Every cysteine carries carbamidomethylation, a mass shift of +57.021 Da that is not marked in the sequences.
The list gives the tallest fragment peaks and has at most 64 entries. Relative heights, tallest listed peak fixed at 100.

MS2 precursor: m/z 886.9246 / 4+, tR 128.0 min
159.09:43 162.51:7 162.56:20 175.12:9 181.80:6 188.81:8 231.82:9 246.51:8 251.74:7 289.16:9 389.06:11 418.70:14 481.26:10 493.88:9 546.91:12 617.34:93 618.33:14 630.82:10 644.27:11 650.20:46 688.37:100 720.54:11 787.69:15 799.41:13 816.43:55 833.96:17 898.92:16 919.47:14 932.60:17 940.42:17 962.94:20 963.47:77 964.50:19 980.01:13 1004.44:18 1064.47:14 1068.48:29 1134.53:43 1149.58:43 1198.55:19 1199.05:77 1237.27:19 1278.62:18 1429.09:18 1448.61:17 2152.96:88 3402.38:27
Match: HIDGSSETIELNHTFNETQIEWFQAGSALNR
Conf.: very likely, 90%
Molecular formula: C154H230N44O53 | Monoisotopic mass: 3543.6655 Da | Mass error: +1.1 ppm | Share of listed intensity explained: 40% | Backbone bonds with an ion: 8 of 30 | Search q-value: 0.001 | Order not shown by the fragments: H1-E17, T18-I20, W22-F23, G26-L29
Peak annotations: imm. W at 159.09, y1 at 175.12, y2 at 289.16, y6 at 617.34, y11-H2O^2 at 630.82, y7 at 688.37, y8-NH3 at 799.41, y8 at 816.43, b17^2 at 962.94, b18-H2O^2 at 1004.44, b19-H2O^2 at 1068.48, y10 at 1149.58, b21^2 at 1198.55, y11 at 1278.62

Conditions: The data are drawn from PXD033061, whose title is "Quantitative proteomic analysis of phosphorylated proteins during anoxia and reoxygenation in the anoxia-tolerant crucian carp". The sample was taken from Carassius carassius. The sample: material: brain; extract: phosphopeptides (TiO2 enrichment). Protease used: trypsin. Acquired on Q Exactive.